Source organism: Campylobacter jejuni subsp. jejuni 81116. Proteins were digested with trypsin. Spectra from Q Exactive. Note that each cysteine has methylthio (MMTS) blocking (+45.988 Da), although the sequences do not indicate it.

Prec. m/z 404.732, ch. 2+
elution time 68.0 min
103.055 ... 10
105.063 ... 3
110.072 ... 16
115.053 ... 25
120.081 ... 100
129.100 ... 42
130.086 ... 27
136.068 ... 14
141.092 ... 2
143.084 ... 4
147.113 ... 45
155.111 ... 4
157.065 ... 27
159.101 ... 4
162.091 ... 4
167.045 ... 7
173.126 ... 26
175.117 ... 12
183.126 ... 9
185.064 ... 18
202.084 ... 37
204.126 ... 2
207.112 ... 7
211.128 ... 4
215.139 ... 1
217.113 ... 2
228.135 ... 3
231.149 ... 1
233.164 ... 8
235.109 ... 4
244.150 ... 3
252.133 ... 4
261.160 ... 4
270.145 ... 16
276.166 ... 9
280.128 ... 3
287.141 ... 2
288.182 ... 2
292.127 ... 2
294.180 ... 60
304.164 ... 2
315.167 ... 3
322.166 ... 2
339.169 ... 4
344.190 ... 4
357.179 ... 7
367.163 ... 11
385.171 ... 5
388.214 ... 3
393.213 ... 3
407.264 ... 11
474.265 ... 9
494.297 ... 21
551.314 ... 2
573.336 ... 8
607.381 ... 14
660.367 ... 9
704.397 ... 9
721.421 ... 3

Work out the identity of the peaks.
147.113	y1 +K
294.180	y2 +F
407.264	y3 +I
494.297	y4 +S
607.381	y5 +L
721.421	y6 +N
202.084	b2 +SN
315.167	b3 +L
130.086	y1-NH3
704.397	y6-NH3
385.171	b4-NH3
228.135	int. NL
233.164	int. IF-CO
261.160	int. IF
120.081	Imm-F

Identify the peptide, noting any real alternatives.
SNLSIFK (0.99)

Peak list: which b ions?
b2 and b3.

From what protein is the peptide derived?
L-serine dehydratase (A4284_03010, A0A5T0LTK6), residues 2 to 8 (not unique: other genes encoding it, 26).

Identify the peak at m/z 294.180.
m/z 294.180 is assigned as y2, that is, the last 2 residues (FK), charge 1+.

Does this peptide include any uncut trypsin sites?
Zero.